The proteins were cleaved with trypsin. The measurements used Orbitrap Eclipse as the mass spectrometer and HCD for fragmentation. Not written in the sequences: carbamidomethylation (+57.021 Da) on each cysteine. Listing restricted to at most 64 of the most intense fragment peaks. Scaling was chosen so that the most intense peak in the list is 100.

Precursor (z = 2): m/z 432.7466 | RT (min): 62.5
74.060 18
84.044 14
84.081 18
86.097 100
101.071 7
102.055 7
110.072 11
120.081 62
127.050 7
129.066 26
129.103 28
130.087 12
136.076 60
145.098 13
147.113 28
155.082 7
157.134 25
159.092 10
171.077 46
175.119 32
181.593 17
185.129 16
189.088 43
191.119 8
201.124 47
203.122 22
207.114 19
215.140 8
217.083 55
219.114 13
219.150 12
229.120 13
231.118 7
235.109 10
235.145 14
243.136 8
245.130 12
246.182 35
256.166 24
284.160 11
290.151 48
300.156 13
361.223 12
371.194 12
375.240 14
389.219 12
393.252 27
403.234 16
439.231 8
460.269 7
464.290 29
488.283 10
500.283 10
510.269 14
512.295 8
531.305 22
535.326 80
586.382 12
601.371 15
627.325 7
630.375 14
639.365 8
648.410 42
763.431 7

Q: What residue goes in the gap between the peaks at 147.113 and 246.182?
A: The separation is 99.069, consistent with valine (V) at residue mass 99.068.

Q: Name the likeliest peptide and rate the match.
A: TDIAAFVK [99%]

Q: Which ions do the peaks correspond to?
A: 74.060 is a1, 84.081 is K-NH3 immonium, 86.097 is L/I immonium, 120.081 is F immonium, 129.103 is y1-H2O, 130.087 is y1-NH3, 147.113 is y1, 189.088 is a2, 217.083 is b2, 246.182 is y2, 256.166 is int(IAA), 290.151 is int(AAF), 300.156 is int(DIA), 371.194 is int(DIAA), 375.240 is y3-H2O, 389.219 is int(AAFV), 393.252 is y3, 403.234 is int(IAAF), 464.290 is y4, 535.326 is y5, 648.410 is y6, 763.431 is y7